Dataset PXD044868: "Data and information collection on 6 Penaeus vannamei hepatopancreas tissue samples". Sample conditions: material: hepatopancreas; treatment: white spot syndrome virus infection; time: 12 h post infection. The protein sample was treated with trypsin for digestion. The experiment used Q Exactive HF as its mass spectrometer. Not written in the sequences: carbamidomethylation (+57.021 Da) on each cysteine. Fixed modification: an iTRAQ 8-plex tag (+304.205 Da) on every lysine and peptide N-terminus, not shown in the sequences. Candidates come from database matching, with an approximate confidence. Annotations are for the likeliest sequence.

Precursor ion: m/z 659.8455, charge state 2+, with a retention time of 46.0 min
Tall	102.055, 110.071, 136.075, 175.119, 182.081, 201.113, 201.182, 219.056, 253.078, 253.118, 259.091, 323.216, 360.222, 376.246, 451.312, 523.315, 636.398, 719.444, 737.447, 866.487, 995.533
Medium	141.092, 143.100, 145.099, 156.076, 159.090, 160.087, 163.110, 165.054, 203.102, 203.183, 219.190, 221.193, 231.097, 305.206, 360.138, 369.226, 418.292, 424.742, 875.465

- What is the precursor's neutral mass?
  The calculation (m/z − 1.00728) × 2 returns 1317.676 Da.

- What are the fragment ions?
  [(182.081, "y1 +Y"), (253.118, "y2 +A"), (376.246, "b1 +A"), (523.315, "b2 +F"), (636.398, "b3 +L"), (737.447, "b4 +T"), (866.487, "b5 +E"), (995.533, "b6 +E"), (719.444, "b4-H2O"), (360.138, "internal TEE"), (102.055, "immonium E"), (136.075, "immonium Y")]

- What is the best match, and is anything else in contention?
  AFLTEEAAY
Reliability: 99%

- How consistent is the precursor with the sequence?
  The calculated value is m/z 659.8452, and the resulting error is +0.4 ppm.

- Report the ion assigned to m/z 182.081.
  m/z: 182.081 | Ion: y1 | Description: the last residue (Y), charge 1+